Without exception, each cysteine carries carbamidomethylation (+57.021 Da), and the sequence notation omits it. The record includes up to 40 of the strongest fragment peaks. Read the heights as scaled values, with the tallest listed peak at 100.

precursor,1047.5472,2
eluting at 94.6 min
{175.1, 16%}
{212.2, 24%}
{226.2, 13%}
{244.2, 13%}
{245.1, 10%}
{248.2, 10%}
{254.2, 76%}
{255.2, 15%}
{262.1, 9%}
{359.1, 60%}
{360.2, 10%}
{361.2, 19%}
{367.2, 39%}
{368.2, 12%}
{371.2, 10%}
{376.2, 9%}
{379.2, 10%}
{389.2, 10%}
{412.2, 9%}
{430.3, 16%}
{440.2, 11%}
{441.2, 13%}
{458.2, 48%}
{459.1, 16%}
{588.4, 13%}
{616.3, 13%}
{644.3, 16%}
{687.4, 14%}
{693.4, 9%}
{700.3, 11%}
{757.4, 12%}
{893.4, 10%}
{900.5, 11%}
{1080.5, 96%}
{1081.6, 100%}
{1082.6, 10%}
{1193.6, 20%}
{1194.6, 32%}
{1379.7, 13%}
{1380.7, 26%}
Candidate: SGIPNM(+15.99)VWLPATGIYVGFR (very likely, 90%)
Chemical formula: C98H148N24O25S
Precursor mass error: +1.4 ppm
Bonds covered: 6 of 18
Observed mass: 2093.080 Da
Assigned peaks: 1080.5: y10; 1193.6: y11; 361.2: y3-H2O; 175.1: y1; 687.4: a7; 1379.7: y12; 588.4: a6 or y11-H2O++; 616.3: b6; 441.2: a5; 379.2: y3

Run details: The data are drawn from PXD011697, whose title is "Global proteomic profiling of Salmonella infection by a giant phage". The material is from Salmonella phage SPN3US. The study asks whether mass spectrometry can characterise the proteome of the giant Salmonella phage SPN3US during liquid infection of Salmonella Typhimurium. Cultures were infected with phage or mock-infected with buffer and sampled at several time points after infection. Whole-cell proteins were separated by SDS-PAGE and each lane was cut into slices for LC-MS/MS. Sample details: material: cells; medium: M9CA medium with glucose. For digestion, trypsin was used. Recorded on Orbitrap Fusion Lumos. Fragment tolerance: 0.5 m/z.